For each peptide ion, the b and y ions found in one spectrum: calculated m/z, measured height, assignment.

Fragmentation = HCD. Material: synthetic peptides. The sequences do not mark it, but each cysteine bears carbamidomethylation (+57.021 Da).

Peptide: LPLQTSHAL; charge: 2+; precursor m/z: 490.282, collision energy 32
132.1019 8 y1+
203.1390 13 y2+
211.1441 50 b2+
324.2282 3 b3+
328.6718 2 y6++
340.1979 23 y3+
385.2138 3 y7++
389.2163 22 b7++
424.7349 10 b8++
427.2299 13 y4+
433.7402 100 y8++
452.2867 3 b4+
528.2776 28 y5+
553.3344 1 b5+
656.3362 37 y6+
769.4203 40 y7+
777.4254 3 b7+
848.4625 2 b8+
866.4730 19 y8+

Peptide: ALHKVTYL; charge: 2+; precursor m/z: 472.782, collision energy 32
132.1019 76 y1+
185.1284 22 b2+
295.1652 47 y2+
322.1874 51 b3+
325.7029 4 b6++
380.7213 100 y6++
396.2129 4 y3+
407.2345 19 b7++
437.2633 25 y7++
450.2823 32 b4+
549.3508 37 b5+
623.3763 35 y5+
650.3984 34 b6+
760.4352 49 y6+
813.4617 21 b7+

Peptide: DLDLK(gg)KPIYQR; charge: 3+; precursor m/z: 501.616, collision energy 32
175.1190 9 y1+
229.1183 18 b2+
303.1775 5 y2+
338.6925 8 y5++
344.1452 13 b3+
402.7400 5 y6++
414.2347 4 b6++
466.2408 19 y3+
523.8089 25 y7++
579.3250 7 y4+
580.3510 21 y8++
637.8644 75 y9++
676.3777 100 y5+
694.4064 3 y10++
804.4727 32 y6+
1046.6106 3 y7+

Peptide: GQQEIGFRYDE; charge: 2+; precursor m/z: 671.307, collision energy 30
148.0604 4 y1+
186.0873 34 b2+
263.0874 5 y2+
314.1459 15 b3+
426.1507 12 y3+
443.1885 19 b4+
450.2165 3 y7++
556.2725 4 b5+
578.7671 2 y9++
582.2518 15 y4+
729.3203 11 y5+
786.3417 100 y6+
899.4258 49 y7+
916.4636 5 b8+
1028.4684 34 y8+
1079.5269 2 b9+
1156.5270 28 y9+

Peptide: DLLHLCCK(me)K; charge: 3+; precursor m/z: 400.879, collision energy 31
147.1128 4 y1+
229.1183 9 b2+
289.2234 5 y2+
305.1460 2 y4++
361.6880 9 y5++
430.2175 100 y6++
449.2541 10 y3+
479.2613 2 b4+
486.7595 46 y7++
543.3016 4 y8++
609.2847 32 y4+
722.3688 56 y5+
859.4277 5 y6+

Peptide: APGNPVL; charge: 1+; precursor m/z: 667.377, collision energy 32
169.0972 16 b2+
226.1186 6 b3+
231.1703 5 y2+
328.2231 73 y3+
340.1616 100 b4+
437.2143 10 b5+
442.2660 7 y4+
536.2827 27 b6+
596.3402 20 y6+

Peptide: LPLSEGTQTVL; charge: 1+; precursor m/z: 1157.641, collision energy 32
132.1019 2 y1+
211.1441 100 b2+
231.1703 3 y2+
324.2282 38 b3+
332.2180 3 y3+
411.2602 44 b4+
460.2766 6 y4+
540.3028 62 b5+
597.3243 35 b6+
698.3719 34 b7+
826.4305 56 b8+
834.4203 5 y8+
927.4782 33 b9+
947.5044 3 y9+
1026.5466 36 b10+
1044.5571 19 y10+

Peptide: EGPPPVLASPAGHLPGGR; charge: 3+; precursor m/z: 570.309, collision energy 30
187.0713 5 b2+
284.1241 4 b3+
318.6824 3 y6++
347.1932 4 y7++
386.2146 35 y4+
431.2381 20 y9++
474.7541 16 y10++
499.2987 10 y5+
510.2727 11 y11++
566.8147 19 y12++
616.3489 9 y13++
636.3576 4 y6+
664.8753 54 y14++
693.3791 5 y7+
713.4017 100 y15++
761.9281 4 y16++
764.4162 3 y8+
790.4388 2 y17++
861.4689 26 y9+
948.5010 15 y10+
1019.5381 10 y11+
1132.6222 6 y12+
1231.6906 1 y13+
1328.7433 1 y14+

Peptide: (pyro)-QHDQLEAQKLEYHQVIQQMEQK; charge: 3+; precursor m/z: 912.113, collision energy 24
147.1128 27 y1+
249.0982 43 b2+
275.1714 55 y2+
364.1252 56 b3+
404.2140 19 y3+
492.1837 94 b4+
531.2542 9 b9++
535.2545 23 y4+
605.2678 65 b5+
634.8244 32 y10++
652.3175 13 b11++
663.3130 21 y5+
716.3561 70 y11++
733.8492 6 b12++
734.3104 55 b6+
780.8774 15 y12++
791.3716 59 y6+
802.3786 59 b13++
805.3475 25 b7+
837.4194 20 y13++
866.4079 90 b14++
901.4669 42 y14++
904.4557 70 y7+
915.9421 82 b15++
933.4061 19 b8+
965.4962 22 y15++
972.4841 58 b16++
1001.0148 78 y16++
1003.5241 57 y8+
1036.5134 20 b17++
1061.5011 14 b9+
1065.5360 100 y17++
1122.0781 51 y18++
1131.5826 39 y9+
1174.5851 11 b10+
1186.1074 23 y19++
1230.5842 44 b20++
1243.6208 32 y20++
1268.6416 18 y10+
1294.6135 26 b21++
1303.6277 32 b11+
1431.7050 7 y11+
1466.6910 17 b12+

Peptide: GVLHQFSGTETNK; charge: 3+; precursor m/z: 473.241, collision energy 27
131.0815 2 y2++
147.1128 9 y1+
157.0972 28 b2+
261.1557 11 y2+
270.1812 2 b3+
296.6505 7 y5++
325.1612 2 y6++
341.6872 3 b6++
362.2034 31 y3+
368.6772 2 y7++
385.2032 9 b7++
407.2401 6 b4+
491.2460 30 y4+
535.2987 9 b5+
574.7702 23 y10++
592.2937 21 y5+
631.3122 100 y11++
649.3151 73 y6+
682.3671 17 b6+
736.3472 33 y7+
769.3992 8 b7+
826.4206 7 b8+
883.4156 14 y8+
927.4683 2 b9+
1011.4742 17 y9+

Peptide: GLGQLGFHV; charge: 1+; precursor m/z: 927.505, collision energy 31
171.1128 8 b2+
228.1343 2 b3+
255.1452 100 y2+
356.1928 10 b4+
402.2136 20 y3+
459.2350 37 y4+
526.2984 5 b6+
572.3191 28 y5+
673.3668 9 b7+
700.3777 2 y6+
757.3992 21 y7+
810.4257 41 b8+
870.4832 2 y8+

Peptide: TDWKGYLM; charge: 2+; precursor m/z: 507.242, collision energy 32
150.0583 100 y1+
217.0819 36 b2+
263.1424 18 y2+
376.1741 2 b6++
403.1612 8 b3+
483.2272 1 y4+
531.2562 3 b4+
588.2776 11 b5+
611.3221 17 y5+
751.3409 39 b6+
797.4014 33 y6+
864.4250 11 b7+
912.4284 9 y7+